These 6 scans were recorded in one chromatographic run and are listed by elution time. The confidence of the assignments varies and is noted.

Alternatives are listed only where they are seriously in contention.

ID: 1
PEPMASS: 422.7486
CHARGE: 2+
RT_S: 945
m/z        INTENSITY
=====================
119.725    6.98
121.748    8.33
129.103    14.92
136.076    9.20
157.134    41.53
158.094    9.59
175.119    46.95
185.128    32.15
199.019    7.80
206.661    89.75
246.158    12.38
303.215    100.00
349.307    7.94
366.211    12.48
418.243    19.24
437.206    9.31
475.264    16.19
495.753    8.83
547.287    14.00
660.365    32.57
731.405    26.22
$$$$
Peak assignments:
* 175.119 = y1 +R
* 303.215 = y2 +K
* 660.365 = y5 +DEI
* 731.405 = y6 +A
* 366.211 = y6++
* 185.128 = b2 +IA
* 158.094 = y1-NH3
* 157.134 = a2
Interpretation: IADEIKR (prob. 70%)

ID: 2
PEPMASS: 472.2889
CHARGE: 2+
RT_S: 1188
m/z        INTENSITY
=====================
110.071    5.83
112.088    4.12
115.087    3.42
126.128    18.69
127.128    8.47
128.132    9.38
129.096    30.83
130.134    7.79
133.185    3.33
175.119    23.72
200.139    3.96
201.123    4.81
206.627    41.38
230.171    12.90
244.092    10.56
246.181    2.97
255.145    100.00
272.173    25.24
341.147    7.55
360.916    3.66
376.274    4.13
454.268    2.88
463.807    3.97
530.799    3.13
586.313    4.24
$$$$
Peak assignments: none made
Interpretation: not identified

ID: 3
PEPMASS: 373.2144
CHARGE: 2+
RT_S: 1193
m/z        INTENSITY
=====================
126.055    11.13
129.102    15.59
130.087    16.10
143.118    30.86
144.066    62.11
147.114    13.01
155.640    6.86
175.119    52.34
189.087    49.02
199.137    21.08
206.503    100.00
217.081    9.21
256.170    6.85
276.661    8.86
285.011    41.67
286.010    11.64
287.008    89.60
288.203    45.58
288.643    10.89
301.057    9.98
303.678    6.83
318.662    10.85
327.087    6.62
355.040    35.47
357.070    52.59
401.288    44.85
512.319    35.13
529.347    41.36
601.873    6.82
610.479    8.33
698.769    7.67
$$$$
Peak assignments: none made
Interpretation: not identified

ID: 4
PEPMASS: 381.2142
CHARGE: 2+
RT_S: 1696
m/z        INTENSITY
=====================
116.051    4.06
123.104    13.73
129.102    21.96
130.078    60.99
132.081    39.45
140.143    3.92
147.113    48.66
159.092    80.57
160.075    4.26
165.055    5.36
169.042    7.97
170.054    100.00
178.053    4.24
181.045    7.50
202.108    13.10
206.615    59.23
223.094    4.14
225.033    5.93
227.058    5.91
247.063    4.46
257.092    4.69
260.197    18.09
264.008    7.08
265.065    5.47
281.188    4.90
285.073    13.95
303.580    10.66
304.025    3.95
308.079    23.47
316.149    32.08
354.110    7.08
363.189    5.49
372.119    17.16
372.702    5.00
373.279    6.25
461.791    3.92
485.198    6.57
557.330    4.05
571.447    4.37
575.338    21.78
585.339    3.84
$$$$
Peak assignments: none made
Interpretation: none found

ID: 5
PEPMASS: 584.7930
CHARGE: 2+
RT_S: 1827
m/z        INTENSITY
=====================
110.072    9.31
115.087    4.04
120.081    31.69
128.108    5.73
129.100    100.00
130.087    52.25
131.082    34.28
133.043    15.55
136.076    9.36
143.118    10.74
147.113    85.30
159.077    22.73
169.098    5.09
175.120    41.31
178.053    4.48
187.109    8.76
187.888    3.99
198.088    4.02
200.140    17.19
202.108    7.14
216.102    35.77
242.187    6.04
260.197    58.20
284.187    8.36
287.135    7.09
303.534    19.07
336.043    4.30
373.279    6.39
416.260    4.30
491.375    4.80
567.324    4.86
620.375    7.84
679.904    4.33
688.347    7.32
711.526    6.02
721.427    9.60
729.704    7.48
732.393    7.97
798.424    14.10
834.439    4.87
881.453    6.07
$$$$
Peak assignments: none made
Interpretation: not identified

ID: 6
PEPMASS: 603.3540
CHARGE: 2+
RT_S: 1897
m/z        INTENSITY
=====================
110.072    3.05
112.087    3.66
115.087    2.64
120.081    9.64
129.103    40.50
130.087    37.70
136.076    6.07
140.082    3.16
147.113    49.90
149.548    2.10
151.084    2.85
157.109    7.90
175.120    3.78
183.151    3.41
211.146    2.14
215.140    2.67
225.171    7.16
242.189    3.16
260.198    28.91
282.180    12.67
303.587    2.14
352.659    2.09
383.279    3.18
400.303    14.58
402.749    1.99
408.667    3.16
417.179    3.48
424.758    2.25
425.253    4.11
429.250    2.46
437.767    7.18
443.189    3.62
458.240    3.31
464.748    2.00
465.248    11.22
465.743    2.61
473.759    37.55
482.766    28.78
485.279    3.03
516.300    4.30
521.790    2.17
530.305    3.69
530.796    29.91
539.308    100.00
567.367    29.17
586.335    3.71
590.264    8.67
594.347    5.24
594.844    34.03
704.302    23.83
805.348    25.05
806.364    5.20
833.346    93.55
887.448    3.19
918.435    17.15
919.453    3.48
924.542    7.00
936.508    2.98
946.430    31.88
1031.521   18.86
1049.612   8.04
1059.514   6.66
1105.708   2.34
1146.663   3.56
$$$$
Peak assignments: none made
Interpretation: no peptide assigned

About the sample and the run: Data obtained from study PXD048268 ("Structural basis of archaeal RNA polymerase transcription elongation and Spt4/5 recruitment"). The biological material was derived from Pyrococcus furiosus. Experimental condition: material: His-tag affinity eluate from cell lysate; genotype: His-tagged rpoD (RNA polymerase subunit D); treatment: pulldown bait: His-tagged RNA polymerase; time: 12 hours growth; medium: half-strength SME with yeast extract, peptone, pyruvate; setting: 95 °C, anaerobic. Cleavage enzyme: trypsin. Spectra were acquired on Q Exactive HF.